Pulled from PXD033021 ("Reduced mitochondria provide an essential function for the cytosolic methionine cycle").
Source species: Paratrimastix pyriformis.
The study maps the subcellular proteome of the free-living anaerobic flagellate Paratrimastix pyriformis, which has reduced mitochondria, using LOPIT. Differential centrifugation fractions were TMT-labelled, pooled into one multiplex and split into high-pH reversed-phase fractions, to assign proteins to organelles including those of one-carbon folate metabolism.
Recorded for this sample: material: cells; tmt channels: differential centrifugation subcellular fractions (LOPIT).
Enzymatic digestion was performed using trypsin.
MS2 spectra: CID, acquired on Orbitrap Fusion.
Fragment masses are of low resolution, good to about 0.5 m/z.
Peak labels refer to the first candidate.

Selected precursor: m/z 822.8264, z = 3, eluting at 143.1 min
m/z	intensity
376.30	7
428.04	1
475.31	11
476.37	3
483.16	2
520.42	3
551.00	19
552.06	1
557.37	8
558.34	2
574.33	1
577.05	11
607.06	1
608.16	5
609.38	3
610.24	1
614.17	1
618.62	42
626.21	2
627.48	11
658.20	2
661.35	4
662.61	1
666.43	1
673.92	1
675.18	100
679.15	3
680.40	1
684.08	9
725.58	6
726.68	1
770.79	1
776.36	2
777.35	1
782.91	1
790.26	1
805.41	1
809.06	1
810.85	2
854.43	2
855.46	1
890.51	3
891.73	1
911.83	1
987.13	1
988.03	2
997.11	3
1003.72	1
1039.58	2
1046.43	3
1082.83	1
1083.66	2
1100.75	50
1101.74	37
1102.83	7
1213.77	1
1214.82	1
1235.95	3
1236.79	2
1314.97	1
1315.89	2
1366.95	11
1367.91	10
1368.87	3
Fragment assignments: 376.30 y1, 475.31 y2, 476.37 y2+i, 551.00 y8^2, 557.37 b3, 558.34 b3+i, 577.05 b9^2, 618.62 b10-H2O^2, 627.48 b10^2, 661.35 y4, 675.18 b11-H2O^2, 684.08 b11^2, 725.58 b5, 726.68 b5+i, 776.36 y5, 777.35 y5+i, 890.51 y6, 1039.58 b8, 1046.43 b18^2, 1083.66 y8-NH3, 1100.75 y8, 1101.74 y8+i, 1366.95 b11, 1367.91 b11+i
Peptide: (+229.16)-LTIPAEGQLTIPINDSVVK(+229.16) (confidence 99%)
Modified residues: a TMT 6/10/11-plex tag on the N-terminus and a TMT 6/10/11-plex tag on K19; Elemental formula: C106[13C]8H194N24[15N]2O33; Precursor error: +2.6 ppm; Intensity explained: 83%; Observed mass: 2465.457 Da